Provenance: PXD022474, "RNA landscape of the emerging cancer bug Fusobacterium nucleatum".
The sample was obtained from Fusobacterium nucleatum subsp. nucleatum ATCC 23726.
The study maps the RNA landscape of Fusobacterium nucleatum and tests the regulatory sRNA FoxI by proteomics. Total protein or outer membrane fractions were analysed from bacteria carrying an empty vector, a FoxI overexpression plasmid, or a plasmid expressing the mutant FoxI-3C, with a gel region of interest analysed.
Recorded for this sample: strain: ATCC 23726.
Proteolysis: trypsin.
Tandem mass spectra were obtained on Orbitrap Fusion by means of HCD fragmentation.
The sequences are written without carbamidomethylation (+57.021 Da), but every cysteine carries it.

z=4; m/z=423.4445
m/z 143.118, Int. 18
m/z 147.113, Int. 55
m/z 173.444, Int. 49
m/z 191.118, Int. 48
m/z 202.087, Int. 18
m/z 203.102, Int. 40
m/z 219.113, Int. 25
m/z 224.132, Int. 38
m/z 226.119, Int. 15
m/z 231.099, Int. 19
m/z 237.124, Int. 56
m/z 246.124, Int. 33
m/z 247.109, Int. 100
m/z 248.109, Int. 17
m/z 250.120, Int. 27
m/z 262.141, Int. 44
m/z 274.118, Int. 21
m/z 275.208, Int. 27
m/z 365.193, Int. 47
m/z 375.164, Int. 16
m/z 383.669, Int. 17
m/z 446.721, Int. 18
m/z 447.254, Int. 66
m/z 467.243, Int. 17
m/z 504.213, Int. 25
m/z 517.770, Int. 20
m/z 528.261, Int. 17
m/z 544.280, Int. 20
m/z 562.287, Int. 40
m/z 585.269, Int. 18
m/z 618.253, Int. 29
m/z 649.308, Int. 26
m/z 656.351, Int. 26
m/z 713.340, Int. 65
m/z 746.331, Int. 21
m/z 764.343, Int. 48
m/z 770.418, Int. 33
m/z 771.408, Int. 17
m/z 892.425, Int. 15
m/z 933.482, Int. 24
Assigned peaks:
ion	m/z
y1	147.113
TE-CO internal	203.102
y4^2	224.132
TE internal	231.099
y2	262.141
b2-H2O	274.118
b3-H2O	375.164
y8^2	446.721
y4	447.254
b4-H2O	504.213
y9^2	528.261
y5-H2O	544.280
y5	562.287
y10^2	585.269
b5-H2O	618.253
y6	649.308
y7-H2O	746.331
y7	764.343
y8	892.425
Peptide call: QYTENYKDSN[Deamidated]GKDK
How sure: 99%
Modified residues: deamidation on N10; Calculated monoisotopic mass: 1689.7482 Da; Share of listed intensity explained: 45%; Backbone bonds with an ion: 9 of 13; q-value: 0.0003; Protein match: Uncharacterized protein (HMPREF0397_1798, D5RF13); Position in protein: 251-264; Taxon: Fusobacterium nucleatum; Order not shown by the fragments: Q1-E4, G11-K12